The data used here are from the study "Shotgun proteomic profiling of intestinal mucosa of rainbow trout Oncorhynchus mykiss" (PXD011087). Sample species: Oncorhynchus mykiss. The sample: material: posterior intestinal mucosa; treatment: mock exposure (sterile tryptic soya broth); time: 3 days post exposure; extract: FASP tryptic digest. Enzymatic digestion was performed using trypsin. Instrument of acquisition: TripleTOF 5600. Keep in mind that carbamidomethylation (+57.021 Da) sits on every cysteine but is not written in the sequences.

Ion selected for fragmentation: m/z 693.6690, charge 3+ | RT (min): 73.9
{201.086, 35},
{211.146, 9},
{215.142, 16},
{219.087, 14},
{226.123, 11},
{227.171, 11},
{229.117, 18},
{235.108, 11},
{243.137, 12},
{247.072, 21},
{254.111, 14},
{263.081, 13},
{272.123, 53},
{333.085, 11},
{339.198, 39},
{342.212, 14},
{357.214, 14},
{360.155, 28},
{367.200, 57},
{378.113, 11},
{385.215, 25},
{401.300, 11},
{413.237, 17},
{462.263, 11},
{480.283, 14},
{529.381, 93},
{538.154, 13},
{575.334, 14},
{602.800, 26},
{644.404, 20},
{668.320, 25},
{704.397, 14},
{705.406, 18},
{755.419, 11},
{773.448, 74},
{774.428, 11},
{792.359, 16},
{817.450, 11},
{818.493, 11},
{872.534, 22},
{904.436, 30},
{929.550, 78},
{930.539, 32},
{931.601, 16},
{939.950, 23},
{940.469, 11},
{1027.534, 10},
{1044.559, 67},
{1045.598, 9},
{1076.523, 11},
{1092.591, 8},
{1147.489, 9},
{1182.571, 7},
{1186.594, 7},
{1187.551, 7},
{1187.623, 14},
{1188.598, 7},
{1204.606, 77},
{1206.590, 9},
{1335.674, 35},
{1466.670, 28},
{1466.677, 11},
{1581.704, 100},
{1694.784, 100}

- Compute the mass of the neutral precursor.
  2077.985 Da, i.e. (m/z − 1.00728) × 3.

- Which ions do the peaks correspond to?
  201.086 is b_2+ | 229.117 is int(ID) | 247.072 is int(DM) | 254.111 is b_3-H2O+ | 272.123 is b_3+ | 333.085 is int(CDG) | 360.155 is int(IDM) | 367.200 is b_4-H2O+ | 378.113 is int(DMM) | 385.215 is int(DLR) | 413.237 is int(ALID) | 480.283 is b_5-H2O+ | 529.381 is y_4+ | 602.800 is y_10++ | 644.404 is y_5+ | 668.320 is y_11++ | 773.448 is y_6+ | 904.436 is y_15++ | 929.550 is y_8+ | 939.950 is y_16++ | 1027.534 is y_9-NH3+ | 1044.559 is y_9+ | 1186.594 is y_10-H2O+ | 1204.606 is y_10+ | 1466.677 is y_12+ | 1581.704 is y_13+ | 1694.784 is y_14+

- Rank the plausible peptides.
  EAALIDMMCDGVEDLRLK [0.99]

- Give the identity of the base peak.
  Ion y_13+ is the peak at m/z 1581.704: the last 13 residues (DMMCDGVEDLRLK), charge 1+.